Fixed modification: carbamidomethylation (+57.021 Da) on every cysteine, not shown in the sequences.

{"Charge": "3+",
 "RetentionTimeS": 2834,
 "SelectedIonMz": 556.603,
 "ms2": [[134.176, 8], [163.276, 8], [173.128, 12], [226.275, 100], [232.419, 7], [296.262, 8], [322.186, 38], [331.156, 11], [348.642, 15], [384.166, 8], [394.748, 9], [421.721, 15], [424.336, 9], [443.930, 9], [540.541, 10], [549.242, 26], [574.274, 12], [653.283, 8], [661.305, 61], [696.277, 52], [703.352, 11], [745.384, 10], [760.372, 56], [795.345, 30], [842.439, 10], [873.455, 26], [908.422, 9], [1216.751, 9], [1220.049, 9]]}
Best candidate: RYDGGM(+15.99)VLVSHDFR - confident
Theoretical neutral mass: 1666.7886 Da
Explained intensity: 56%
Bond coverage: 7 of 13
Protein: ABC transporter domain-containing protein (CHLRE_11g467781v5, A0A2K3D802)
Position in protein: 548-561
Protein's organism: Chlamydomonas reinhardtii
Neutral mass: 1666.787 Da
Peak assignments:
- 661.305: y5
- 760.372: y6
- 696.277: b6
- 322.186: y2
- 795.345: b7
- 873.455: y7
- 549.242: b5
- 348.642: b6^2+
- 574.274: y4
- 331.156: y5^2+
- 908.422: b8

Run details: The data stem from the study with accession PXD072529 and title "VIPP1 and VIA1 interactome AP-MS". The study covers Synechocystis sp. PCC 6803 and Chlamydomonas reinhardtii. Recorded for this sample: extract: co-immunoprecipitation eluate, in-gel trypsin digest. enzyme=trypsin. Peptides were fragmented with HCD.